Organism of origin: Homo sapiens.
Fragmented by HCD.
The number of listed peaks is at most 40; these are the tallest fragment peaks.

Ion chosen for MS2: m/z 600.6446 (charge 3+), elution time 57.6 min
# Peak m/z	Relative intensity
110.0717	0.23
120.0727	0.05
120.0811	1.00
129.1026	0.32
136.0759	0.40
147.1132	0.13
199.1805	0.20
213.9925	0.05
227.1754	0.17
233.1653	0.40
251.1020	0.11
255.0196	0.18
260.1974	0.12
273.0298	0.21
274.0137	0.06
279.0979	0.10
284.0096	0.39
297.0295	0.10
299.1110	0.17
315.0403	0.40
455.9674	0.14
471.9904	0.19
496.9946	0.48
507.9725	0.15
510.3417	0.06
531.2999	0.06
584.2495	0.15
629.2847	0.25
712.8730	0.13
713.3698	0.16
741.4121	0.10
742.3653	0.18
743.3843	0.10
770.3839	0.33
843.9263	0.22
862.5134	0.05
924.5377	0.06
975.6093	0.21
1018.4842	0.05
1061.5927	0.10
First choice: LFDYAEHDLWHIIK 0.99
Formula: C87H122N20O22 | Theoretical neutral mass: 1798.9043 Da | Precursor error: +4.3 ppm | Backbone bonds with an ion: 8 of 13 | Neutral mass: 1798.912 Da | Residues whose order the peaks leave open: Y4-E6, D8-W10, H11-I12
Ion assignments: H immonium at 110.07; F immonium at 120.08; y1-H2O at 129.10; Y immonium at 136.08; y1 at 147.11; internal-II-CO at 199.18; internal-II at 227.18; a2 at 233.17; internal-DY-CO at 251.10; y2 at 260.20; internal-DY at 279.10; y4 at 510.34; y8++ at 531.30; y11++ at 712.87; y11++ iso1 at 713.37; y12++ at 770.38; y13++ at 843.93; y7 at 924.54; y8 at 1061.59